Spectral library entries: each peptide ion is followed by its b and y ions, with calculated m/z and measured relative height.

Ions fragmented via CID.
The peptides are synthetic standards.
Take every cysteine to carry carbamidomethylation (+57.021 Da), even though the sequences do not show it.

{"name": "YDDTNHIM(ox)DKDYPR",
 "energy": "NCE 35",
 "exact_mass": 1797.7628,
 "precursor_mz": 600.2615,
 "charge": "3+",
 "peak_mz": [760.844, 818.357, 703.330, 435.235, 527.255, 682.775, 652.806, 279.098, 550.262, 470.713, 394.124, 678.357, 746.274, 859.358, 495.172, 940.419, 793.384, 1053.503, 339.682, 561.214, 397.196, 1121.420, 272.172, 503.700, 373.641, 595.785, 764.306, 625.261, 1006.393, 812.833, 430.183, 609.215, 175.119, 1249.515, 1364.542, 218.121, 1190.562],
 "int": [999, 572, 369, 360, 197, 195, 185, 172, 155, 145, 101, 85, 70, 66, 61, 61, 60, 59, 54, 51, 41, 41, 40, 37, 35, 33, 33, 33, 28, 23, 19, 17, 11, 11, 6, 3, 1],
 "ion": ["y12^2+", "y13^2+", "y11^2+", "y3", "y8^2+", "b11^2+", "y10^2+", "b2", "y4", "y7^2+", "b3", "y5", "b6", "b7", "b4", "y7", "y6", "y8", "y5^2+", "b9^2+", "y6^2+", "b9", "y2", "b8^2+", "b6^2+", "y9^2+", "b12^2+", "b10^2+", "b8", "b13^2+", "b7^2+", "b5", "y1", "b10", "b11", "y3^2+", "y9"]}

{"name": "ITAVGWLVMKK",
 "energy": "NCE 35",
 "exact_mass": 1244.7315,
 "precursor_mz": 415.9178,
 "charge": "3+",
 "peak_mz": [516.307, 566.831, 215.139, 480.789, 431.254, 406.248, 505.317, 385.245, 253.162, 309.704, 628.345, 147.113, 402.744, 550.320, 286.176, 618.401, 741.429, 275.208, 861.502, 804.480, 840.498, 1031.607, 442.266, 138.108, 960.570, 971.538],
 "int": [999, 678, 87, 60, 48, 46, 28, 13, 13, 11, 9, 8, 7, 7, 6, 6, 5, 3, 3, 1, 1, 1, 1, 1, 1, 1],
 "ion": ["y9^2+", "y10^2+", "b2", "y8^2+", "y7^2+", "y3", "y4", "b4", "y4^2+", "y5^2+", "b6", "y1", "y6^2+", "b10^2+", "b3", "y5", "b7", "y2", "y7", "y6", "b8", "y9", "b5", "y2^2+", "y8", "b9"]}

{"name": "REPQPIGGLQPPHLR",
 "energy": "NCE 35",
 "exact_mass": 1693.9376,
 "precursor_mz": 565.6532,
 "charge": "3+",
 "peak_mz": [619.367, 538.796, 474.767, 511.262, 747.426, 310.187, 760.920, 418.225, 721.399, 835.442, 974.553, 522.315, 1076.585, 383.204, 948.526, 778.421, 592.849, 304.661, 175.119, 361.203, 425.262, 769.926, 587.322, 459.269, 705.404, 389.714, 704.378, 286.151, 917.532, 213.135, 288.203, 860.510, 374.217, 544.322, 430.759, 261.661, 608.315, 656.878, 635.849, 256.135, 1087.637, 1184.690, 1312.748],
 "int": [999, 539, 457, 300, 300, 251, 227, 169, 156, 150, 137, 108, 105, 96, 85, 66, 64, 59, 46, 39, 34, 31, 31, 31, 28, 28, 24, 23, 18, 18, 18, 18, 16, 15, 13, 12, 11, 11, 11, 10, 3, 3, 1],
 "ion": ["y5", "b10^2+", "b9^2+", "b4", "y6", "y5^2+", "b14^2+", "b8^2+", "b6", "b8", "y9", "y4", "b10", "b3", "b9", "b7", "y11^2+", "b5^2+", "y1", "b6^2+", "y3", "y14^2+", "b11^2+", "y8^2+", "y13^2+", "b7^2+", "b13^2+", "b2", "y8", "y3^2+", "y2", "y7", "y6^2+", "y10^2+", "y7^2+", "y4^2+", "b5", "y12^2+", "b12^2+", "b4^2+", "y10", "y11", "y12"]}

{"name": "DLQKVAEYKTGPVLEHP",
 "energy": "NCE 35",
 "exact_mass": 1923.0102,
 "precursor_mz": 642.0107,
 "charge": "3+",
 "peak_mz": [904.981, 904.999, 784.420, 784.428, 849.446, 836.451, 570.806, 584.340, 720.380, 748.399, 670.846, 947.483, 594.325, 848.457, 588.817, 691.377, 655.377, 617.327, 1075.578, 346.192, 357.177, 495.256, 485.272, 771.930, 253.130, 229.118, 489.274, 538.293, 715.388, 425.227, 382.172, 977.541, 1140.605, 328.192, 665.854, 248.132, 1340.684, 1233.647, 392.714, 243.140, 1176.626, 1429.769, 1671.895, 1269.647],
 "int": [999, 999, 773, 773, 580, 500, 495, 361, 355, 328, 294, 239, 237, 199, 199, 198, 126, 124, 118, 105, 95, 84, 71, 69, 65, 64, 64, 58, 47, 38, 28, 23, 16, 10, 10, 7, 5, 5, 4, 4, 4, 3, 2, 1],
 "ion": ["b16^2+", "y16^2+", "b7", "y14^2+", "y8", "b15^2+", "y10^2+", "b5", "y13^2+", "y7", "y12^2+", "b8", "y5", "y15^2+", "b10^2+", "y6", "b6", "b11^2+", "b9", "y6^2+", "b3", "y4", "b4", "b14^2+", "y2", "b2", "y9^2+", "b9^2+", "b13^2+", "y8^2+", "y3", "y9", "y10", "b6^2+", "b12^2+", "y4^2+", "y12", "b11", "b7^2+", "b4^2+", "b10", "b13", "b15", "y11"]}

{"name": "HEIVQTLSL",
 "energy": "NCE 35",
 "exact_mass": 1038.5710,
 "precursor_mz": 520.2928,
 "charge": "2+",
 "peak_mz": [454.745, 821.452, 219.134, 411.229, 607.320, 908.484, 708.367, 433.266, 479.261, 561.324, 332.218, 354.687, 380.193, 660.393, 267.109, 240.134, 304.164, 773.477, 902.519],
 "int": [999, 679, 345, 230, 115, 86, 86, 81, 47, 43, 34, 19, 13, 11, 4, 1, 1, 1, 1],
 "ion": ["b8^2+", "b7", "y2", "b7^2+", "b5", "b8", "b6", "y4", "b4", "y5", "y3", "b6^2+", "b3", "y6", "b2", "b4^2+", "b5^2+", "y7", "y8"]}

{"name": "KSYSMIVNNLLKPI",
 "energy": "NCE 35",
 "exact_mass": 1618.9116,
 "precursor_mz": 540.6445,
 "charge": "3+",
 "peak_mz": [696.389, 470.334, 229.155, 575.800, 512.332, 697.461, 519.258, 357.250, 632.342, 462.236, 1263.677, 710.354, 744.916, 583.418, 406.255, 466.230, 809.423, 405.215, 597.270, 811.504, 1037.508, 1150.593, 349.234, 621.368, 292.213, 923.466, 910.572, 379.198, 299.139, 702.900, 216.134, 1023.656, 190.102, 235.670],
 "int": [999, 397, 395, 368, 274, 228, 226, 212, 176, 124, 116, 88, 78, 74, 70, 60, 58, 48, 44, 37, 18, 17, 17, 17, 17, 16, 12, 8, 8, 8, 5, 5, 5, 3],
 "ion": ["b12^2+", "y4", "y2", "b10^2+", "y9^2+", "y6", "b9^2+", "y3", "b11^2+", "b8^2+", "b11", "b6", "b13^2+", "y5", "y7^2+", "b4", "b7", "b7^2+", "b5", "y7", "b9", "b10", "y6^2+", "y11^2+", "y5^2+", "b8", "y8", "b3", "b5^2+", "y12^2+", "b2", "y9", "b3^2+", "y4^2+"]}

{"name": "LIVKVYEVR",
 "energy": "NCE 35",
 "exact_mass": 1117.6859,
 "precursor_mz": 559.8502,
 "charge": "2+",
 "peak_mz": [665.362, 446.766, 274.187, 845.513, 793.457, 892.525, 566.293, 227.175, 553.407, 397.232, 503.308, 326.244, 454.339, 944.582, 175.119, 403.230, 716.471, 472.794, 1005.609, 277.207, 333.184],
 "int": [999, 871, 791, 692, 516, 499, 332, 260, 190, 167, 153, 132, 88, 88, 86, 74, 50, 21, 18, 7, 6],
 "ion": ["y5", "y7^2+", "y2", "b7", "y6", "y7", "y4", "b2", "b5", "y6^2+", "y8^2+", "b3", "b4", "b8", "y1", "y3", "b6", "b8^2+", "y8", "b5^2+", "y5^2+"]}

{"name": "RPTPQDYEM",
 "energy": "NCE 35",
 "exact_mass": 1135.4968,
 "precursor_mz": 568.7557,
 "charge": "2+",
 "peak_mz": [494.230, 987.453, 858.410, 695.347, 254.161, 429.709, 355.209, 782.303, 883.350, 279.101, 580.320, 442.164, 452.262, 557.191, 348.177, 685.250, 980.403],
 "int": [999, 451, 429, 228, 138, 117, 115, 114, 112, 101, 93, 48, 39, 21, 15, 5, 1],
 "ion": ["b8^2+", "b8", "b7", "b6", "b2", "b7^2+", "b3", "y6", "y7", "y2", "b5", "y3", "b4", "y4", "b6^2+", "y5", "y8"]}

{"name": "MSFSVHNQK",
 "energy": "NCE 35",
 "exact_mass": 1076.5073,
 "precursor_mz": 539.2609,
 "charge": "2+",
 "peak_mz": [430.225, 526.273, 473.741, 712.374, 389.214, 859.442, 689.308, 625.342, 946.474, 931.409, 219.080, 803.350, 453.180, 466.208, 366.148, 275.171, 356.690, 402.179, 313.174, 552.249],
 "int": [999, 621, 571, 552, 465, 321, 281, 268, 192, 125, 98, 94, 65, 56, 53, 42, 34, 33, 20, 14],
 "ion": ["y7^2+", "y4", "y8^2+", "y6", "y3", "y7", "b6", "y5", "y8", "b8", "b2", "b7", "b4", "b8^2+", "b3", "y2", "y6^2+", "b7^2+", "y5^2+", "b5"]}

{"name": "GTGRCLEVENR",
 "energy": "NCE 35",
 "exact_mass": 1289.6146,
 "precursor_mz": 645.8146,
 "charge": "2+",
 "peak_mz": [1002.467, 289.162, 774.356, 517.273, 919.430, 1116.510, 873.425, 617.304, 759.400, 418.204, 566.780, 372.199, 532.230, 558.759, 538.269, 323.160, 501.737, 437.216, 460.219, 380.203, 387.682, 216.098, 1132.553, 646.315, 1233.600, 645.314],
 "int": [999, 629, 592, 547, 271, 207, 206, 194, 150, 94, 87, 80, 62, 37, 32, 27, 16, 6, 4, 4, 3, 2, 1, 1, 1, 1],
 "ion": ["b9", "y2", "b7", "y4", "y7", "b10", "b8", "y10^2+", "y6", "y3", "y9^2+", "b4", "b5", "b10^2+", "y8^2+", "b6^2+", "b9^2+", "b8^2+", "y7^2+", "y6^2+", "b7^2+", "b3", "y9", "y5", "y10", "b6"]}

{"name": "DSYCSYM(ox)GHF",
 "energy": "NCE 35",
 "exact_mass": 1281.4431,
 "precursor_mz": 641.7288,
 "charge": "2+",
 "peak_mz": [540.699, 757.297, 917.328, 526.160, 670.265, 507.202, 360.167, 459.168, 559.189, 584.215, 923.291, 1080.391, 366.130, 613.192, 776.256, 303.145, 1117.371, 203.066, 980.312, 379.152, 1167.423],
 "int": [999, 724, 627, 256, 240, 165, 136, 122, 115, 100, 89, 76, 60, 57, 31, 21, 17, 13, 7, 3, 1],
 "ion": ["y8^2+", "y6", "y7", "b4", "y5", "y4", "y3", "y7^2+", "b9^2+", "y9^2+", "b7", "y8", "b3", "b5", "b6", "y2", "b9", "b2", "b8", "y6^2+", "y9"]}

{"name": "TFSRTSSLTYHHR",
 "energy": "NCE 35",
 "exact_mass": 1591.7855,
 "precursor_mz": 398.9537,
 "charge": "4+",
 "peak_mz": [448.897, 449.237, 497.920, 492.257, 249.123, 457.236, 357.178, 312.178, 413.720, 473.565, 500.752, 175.119, 419.886, 225.122, 551.275, 612.300, 340.672, 427.879, 306.654, 297.156, 156.593, 334.170, 246.632, 713.348, 440.730, 336.155, 641.315, 276.149, 204.772, 767.368, 680.336, 880.452, 238.454, 629.326, 572.785, 826.432, 981.500, 593.304],
 "int": [999, 999, 206, 53, 46, 19, 11, 10, 10, 10, 9, 9, 7, 5, 5, 4, 4, 4, 3, 2, 2, 2, 2, 2, 1, 1, 1, 1, 1, 1, 1, 1, 1, 1, 1, 1, 1, 1],
 "ion": ["y11^3+", "y3", "y12^3+", "b4", "b2", "y7^2+", "y5^2+", "y2", "y6^2+", "b12^3+", "y8^2+", "y1", "y10^3+", "y3^2+", "y9^2+", "y4", "b6^2+", "b11^3+", "y4^2+", "b5^2+", "y2^2+", "y8^3+", "b4^2+", "y5", "b8^2+", "b3", "b11^2+", "y6^3+", "y4^3+", "b7", "b6", "b8", "y5^3+", "y10^2+", "b10^2+", "y6", "b9", "b5"]}

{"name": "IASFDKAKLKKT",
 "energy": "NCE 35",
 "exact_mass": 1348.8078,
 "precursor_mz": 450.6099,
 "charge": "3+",
 "peak_mz": [583.351, 618.869, 185.128, 615.882, 408.787, 539.835, 617.434, 551.835, 248.160, 534.256, 489.340, 466.300, 431.245, 272.160, 344.739, 419.229, 376.255, 688.472, 816.567, 245.173, 367.198, 487.787, 861.483, 662.351, 309.221, 974.567, 931.594, 733.388, 1102.662, 1078.662],
 "int": [999, 747, 130, 126, 56, 49, 39, 28, 25, 20, 20, 15, 13, 13, 12, 11, 10, 9, 7, 6, 5, 4, 3, 3, 2, 2, 2, 2, 1, 1],
 "ion": ["y10^2+", "y11^2+", "b2", "b11^2+", "y7^2+", "y9^2+", "y5", "b10^2+", "y2", "b5", "y4", "y8^2+", "b8^2+", "b3", "y6^2+", "b4", "y3", "y6", "y7", "y4^2+", "b7^2+", "b9^2+", "b8", "b6", "y5^2+", "b9", "y8", "b7", "b10", "y9"]}